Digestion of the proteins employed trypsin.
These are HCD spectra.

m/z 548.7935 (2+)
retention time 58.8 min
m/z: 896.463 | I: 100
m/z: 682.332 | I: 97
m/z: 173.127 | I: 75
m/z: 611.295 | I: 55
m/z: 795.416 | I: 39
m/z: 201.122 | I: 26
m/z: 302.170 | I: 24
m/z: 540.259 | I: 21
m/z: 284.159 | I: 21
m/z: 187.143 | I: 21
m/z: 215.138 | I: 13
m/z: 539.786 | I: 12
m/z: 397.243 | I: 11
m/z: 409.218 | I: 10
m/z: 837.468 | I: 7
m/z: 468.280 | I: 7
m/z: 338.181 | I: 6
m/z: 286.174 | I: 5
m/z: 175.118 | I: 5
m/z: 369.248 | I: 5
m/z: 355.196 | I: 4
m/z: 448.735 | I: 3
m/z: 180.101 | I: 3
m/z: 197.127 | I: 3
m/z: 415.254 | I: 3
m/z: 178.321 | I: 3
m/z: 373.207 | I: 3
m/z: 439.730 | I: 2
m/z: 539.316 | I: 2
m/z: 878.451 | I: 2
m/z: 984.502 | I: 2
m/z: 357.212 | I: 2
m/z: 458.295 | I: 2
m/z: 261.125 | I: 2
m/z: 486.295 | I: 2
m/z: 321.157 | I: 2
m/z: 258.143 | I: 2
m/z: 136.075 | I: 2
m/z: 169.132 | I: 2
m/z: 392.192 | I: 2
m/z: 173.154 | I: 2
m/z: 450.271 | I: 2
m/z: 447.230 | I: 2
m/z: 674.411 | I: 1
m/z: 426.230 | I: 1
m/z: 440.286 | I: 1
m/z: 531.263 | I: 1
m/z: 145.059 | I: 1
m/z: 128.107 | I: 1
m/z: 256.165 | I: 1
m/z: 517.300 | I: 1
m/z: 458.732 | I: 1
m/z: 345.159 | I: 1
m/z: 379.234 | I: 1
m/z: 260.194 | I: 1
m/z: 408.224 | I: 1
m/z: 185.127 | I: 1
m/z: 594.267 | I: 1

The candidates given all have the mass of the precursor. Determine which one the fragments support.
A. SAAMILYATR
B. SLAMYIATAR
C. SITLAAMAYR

The answer is C. Matching the b and y ions to the spectrum gives 1 for A, 4 for B and 13 for C.

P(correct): 0.99
Marked peaks: 896.463 -> y8, 682.332 -> y6, 173.127 -> a2, 611.295 -> y5, 795.416 -> y7, 201.122 -> b2, 302.170 -> b3, 540.259 -> y4, 284.159 -> b3-H2O, 187.143 -> internal-IT-CO, 215.138 -> internal-IT, 539.786 -> precursor-H2O++, 397.243 -> b4-H2O, 409.218 -> y3, 468.280 -> b5-H2O, 338.181 -> y2, 286.174 -> internal-TLA, 175.118 -> y1, 448.735 -> y8++, 197.127 -> internal-IT-H2O, 415.254 -> b4, 439.730 -> y8-H2O++, 539.316 -> b6-H2O, 878.451 -> y8-H2O, 357.212 -> internal-TLAA, 458.295 -> a5, 486.295 -> b5, 321.157 -> y2-NH3, 136.075 -> imm(Y), 392.192 -> y3-NH3, 256.165 -> internal-LAA, 345.159 -> internal-AAMA, 185.127 -> internal-LA, 594.267 -> y5-NH3